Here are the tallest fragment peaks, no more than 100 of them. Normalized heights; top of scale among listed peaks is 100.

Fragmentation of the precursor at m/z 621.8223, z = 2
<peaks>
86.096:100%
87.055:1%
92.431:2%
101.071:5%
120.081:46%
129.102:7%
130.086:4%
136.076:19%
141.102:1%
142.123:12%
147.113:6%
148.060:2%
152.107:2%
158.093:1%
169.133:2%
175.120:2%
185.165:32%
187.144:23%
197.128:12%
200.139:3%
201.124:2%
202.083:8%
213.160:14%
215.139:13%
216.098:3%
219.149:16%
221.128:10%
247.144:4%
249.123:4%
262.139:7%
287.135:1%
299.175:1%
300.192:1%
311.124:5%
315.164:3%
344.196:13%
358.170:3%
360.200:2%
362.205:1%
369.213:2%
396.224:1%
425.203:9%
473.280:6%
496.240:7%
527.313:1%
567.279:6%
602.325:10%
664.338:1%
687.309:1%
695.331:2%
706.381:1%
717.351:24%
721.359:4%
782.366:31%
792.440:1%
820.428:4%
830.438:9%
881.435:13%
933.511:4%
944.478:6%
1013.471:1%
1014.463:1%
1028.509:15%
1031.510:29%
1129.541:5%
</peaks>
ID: ITFVSQAAYDK - high, 99%
Chemical formula: C57H87N13O18 | Monoisotopic mass: 1241.6292 Da | Precursor mass error: +0.7 ppm | Bond coverage: 10 of 10 | Protein: Urease subunit beta (ureB, P69996) | Position in protein: 491-501 | Taxon: Helicobacter pylori | Peptide ends: one end was not made by the enzyme
Ions assigned: Imm-L/I = 86.096 | Imm-Q = 101.071 | Imm-F = 120.081 | y1-H2O = 129.102 | y1-NH3 = 130.086 | Imm-Y = 136.076 | y1 = 147.113 | a2 = 187.144 | b2-H2O = 197.128 | b2 = 215.139 | int(SQ) = 216.098 | int(FV-CO) = 219.149 | int(TF-CO) = 221.128 | int(FV) = 247.144 | int(TF) = 249.123 | y2 = 262.139 | int(SQA) = 287.135 | int(VSQ) = 315.164 | b3-H2O = 344.196 | int(SQAA) = 358.170 | b3 = 362.205 | y3 = 425.203 | y4 = 496.240 | y5 = 567.279 | y6 = 695.331 | y7 = 782.366 | y8 = 881.435 | y9 = 1028.509 | y10 = 1129.541

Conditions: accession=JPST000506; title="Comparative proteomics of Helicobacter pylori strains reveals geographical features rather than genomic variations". The study profiles the whole proteomes of 7 Helicobacter pylori strains by LC-MS/MS. It searches the data against a non-redundant tryptic peptide database built from 52 sequenced H. pylori genomes, so that strains without a sequenced genome can also be analysed. Strains are clustered by proteome profile and compared with genome-based clustering, and phosphorylation sites are identified. Experimental condition: organism: Helicobacter pylori. Protein digestion was performed with trypsin.